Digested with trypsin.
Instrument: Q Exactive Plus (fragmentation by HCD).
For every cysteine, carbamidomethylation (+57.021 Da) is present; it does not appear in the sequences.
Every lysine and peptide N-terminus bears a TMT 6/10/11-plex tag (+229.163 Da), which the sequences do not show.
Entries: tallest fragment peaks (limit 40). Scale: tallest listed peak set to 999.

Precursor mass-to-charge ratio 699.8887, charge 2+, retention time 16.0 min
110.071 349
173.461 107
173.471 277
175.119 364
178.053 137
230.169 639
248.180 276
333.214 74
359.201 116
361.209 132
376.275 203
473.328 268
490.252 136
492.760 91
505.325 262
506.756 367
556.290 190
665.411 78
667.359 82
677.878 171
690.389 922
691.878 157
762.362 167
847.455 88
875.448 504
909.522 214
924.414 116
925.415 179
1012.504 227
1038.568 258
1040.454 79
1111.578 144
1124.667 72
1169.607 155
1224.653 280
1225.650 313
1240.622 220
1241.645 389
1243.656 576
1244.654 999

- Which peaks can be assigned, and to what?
    175.119 y1 +R
  909.522 y8
  1038.568 y9 +E
  361.209 b1 +M
  490.252 b2 +E
  762.362 b5 +GNT
  875.448 b6 +L
  1012.504 b7 +H
  506.756 b7^2
  1111.578 b8 +V
  556.290 b8^2
  1224.653 b9 +L
  333.214 a1
  847.455 a6
  110.071 immonium H
  230.169 intact tag
  1225.650 b9 iso1

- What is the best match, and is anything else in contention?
  MEGNTLHVLR (99%)

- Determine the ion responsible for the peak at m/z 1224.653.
  The ion b9 accounts for m/z 1224.653: the first 9 residues (MEGNTLHVL), charge 1+.

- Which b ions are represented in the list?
  b1, b2, b5, b6, b7, b8 and b9.

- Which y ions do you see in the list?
  y1, y8 and y9.

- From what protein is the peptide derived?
  N-acetyltransferase-like protein (CTHT_0036120, G0S7A1, Chaetomium thermophilum), residues 306 to 315.